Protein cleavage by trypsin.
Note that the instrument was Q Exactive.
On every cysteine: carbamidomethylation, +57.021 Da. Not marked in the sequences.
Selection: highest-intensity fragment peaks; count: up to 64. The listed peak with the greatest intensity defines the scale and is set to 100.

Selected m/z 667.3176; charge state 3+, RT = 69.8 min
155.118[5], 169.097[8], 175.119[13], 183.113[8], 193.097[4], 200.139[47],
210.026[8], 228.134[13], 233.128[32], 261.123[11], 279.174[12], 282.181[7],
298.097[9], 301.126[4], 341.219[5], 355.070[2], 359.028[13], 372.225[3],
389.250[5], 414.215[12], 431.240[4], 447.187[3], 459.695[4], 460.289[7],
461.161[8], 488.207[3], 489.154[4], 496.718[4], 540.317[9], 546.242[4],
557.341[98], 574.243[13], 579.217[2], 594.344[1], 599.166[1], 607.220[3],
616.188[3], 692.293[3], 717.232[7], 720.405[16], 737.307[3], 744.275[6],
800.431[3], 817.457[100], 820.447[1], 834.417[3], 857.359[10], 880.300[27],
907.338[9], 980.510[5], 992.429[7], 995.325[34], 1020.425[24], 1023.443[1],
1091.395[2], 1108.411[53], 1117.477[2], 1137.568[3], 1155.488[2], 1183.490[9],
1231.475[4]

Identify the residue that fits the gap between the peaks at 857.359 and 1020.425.
The gap comes to 163.066. The residue that fits is tyrosine (Y), residue mass 163.063.

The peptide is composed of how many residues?
The peptide has 16 residues.

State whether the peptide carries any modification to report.
No modifications to list.

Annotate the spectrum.
169.097: int(PA)
175.119: y1
233.128: int(YP-CO)
261.123: int(YP)
279.174: y5++
282.181: int(PAL)
298.097: int(HC)
372.225: y3-NH3
389.250: y3
414.215: b3
447.187: int(PEGY)
460.289: y4
461.161: int(YHC)
540.317: y5-NH3
557.341: y5
574.243: b4
720.405: y6
800.431: y7-NH3
817.457: y7
857.359: b7
980.510: y8
992.429: a8
1020.425: b8
1155.488: a9
1183.490: b9

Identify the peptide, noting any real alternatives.
IYHCPEGYYPYPALTR, probability 0.99

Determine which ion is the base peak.
The signal at m/z 817.457 is annotated y7: the last 7 residues (PYPALTR), charge 1+.

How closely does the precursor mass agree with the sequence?
From the calculated m/z, 667.3172, an error of +0.6 ppm follows.

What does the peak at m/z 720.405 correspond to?
That peak, m/z 720.405, is y6: the last 6 residues (YPALTR), charge 1+.

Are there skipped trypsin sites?
None present.